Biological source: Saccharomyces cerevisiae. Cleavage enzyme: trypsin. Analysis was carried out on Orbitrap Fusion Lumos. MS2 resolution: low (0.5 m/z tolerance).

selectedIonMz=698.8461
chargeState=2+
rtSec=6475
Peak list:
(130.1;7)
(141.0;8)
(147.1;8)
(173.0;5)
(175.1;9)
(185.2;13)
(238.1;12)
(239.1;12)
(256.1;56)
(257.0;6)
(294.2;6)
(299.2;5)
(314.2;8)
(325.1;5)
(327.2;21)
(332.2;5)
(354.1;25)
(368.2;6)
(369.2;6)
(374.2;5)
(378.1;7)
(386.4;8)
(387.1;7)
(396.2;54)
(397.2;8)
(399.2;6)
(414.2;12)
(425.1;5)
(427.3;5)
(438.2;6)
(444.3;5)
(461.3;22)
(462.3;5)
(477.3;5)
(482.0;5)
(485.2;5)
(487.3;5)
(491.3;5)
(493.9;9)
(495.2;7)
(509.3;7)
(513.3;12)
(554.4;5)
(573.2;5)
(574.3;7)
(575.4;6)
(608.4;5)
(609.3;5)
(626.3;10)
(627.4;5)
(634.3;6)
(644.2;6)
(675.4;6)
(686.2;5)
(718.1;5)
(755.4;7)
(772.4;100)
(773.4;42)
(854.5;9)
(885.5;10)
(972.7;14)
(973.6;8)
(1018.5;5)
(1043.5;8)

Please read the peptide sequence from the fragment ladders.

The precursor ion (m/z 698.8461, charge 2+) has a neutral mass of 1395.678 Da.

y series from the C-terminal end, starting value H2O + H+ (19.018):
y1 147.1: +128.1 = K/Q
y3 374.2: +227.1 = possibly A + R, or K/Q + V, or L/I + N
y4 461.3: +87.1 = S
y5 574.3: +113.0 = L/I
y6 675.4: +101.1 = T
y7 772.4: +97.0 = P
y8 885.5: +113.1 = L/I
y9 972.7: +87.2 = S
y10 1043.5: +70.8 = A
From: last y ion; to: whole peptide (MH+); difference: 353.2 = a gap (residues unknown)

Stepping through the b ions from the N-terminus, beginning from a proton (1.007):
b2 239.1: +238.1 = possibly H + T
b3 354.1: +115.0 = D
b4 425.1: +71.0 = A

Putting the steps together: <238.1>DASLPTLS<227.1>(K/Q). This is not a full sequence. I and L are not distinguished.

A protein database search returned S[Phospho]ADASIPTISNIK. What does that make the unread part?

The gap of 238.1 is S[Phospho]A, calculated 238.035.
The gap of 227.1 is NI, calculated 227.127.
Its calculated mass is 1395.665 Da, and the precursor gives 1395.678.

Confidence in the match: confident
Peak annotations: 147.1 is y1 +K, 374.2 is y3 +NI, 461.3 is y4 +S, 574.3 is y5 +I, 675.4 is y6 +T, 772.4 is y7 +P, 885.5 is y8 +I, 972.7 is y9 +S, 1043.5 is y10 +A, 239.1 is b2 +S[Phospho]A, 354.1 is b3 +D, 425.1 is b4 +A, 130.1 is y1-NH3, 444.3 is y4-NH3, 755.4 is y7-NH3, 513.3 is y10-H2O++, 141.0 is b2-H3PO4, 256.1 is b3-H3PO4, 327.2 is b4-H3PO4, 414.2 is b5-H3PO4, 462.3 is y4 isotope, 773.4 is y7 isotope, 973.6 is y9 isotope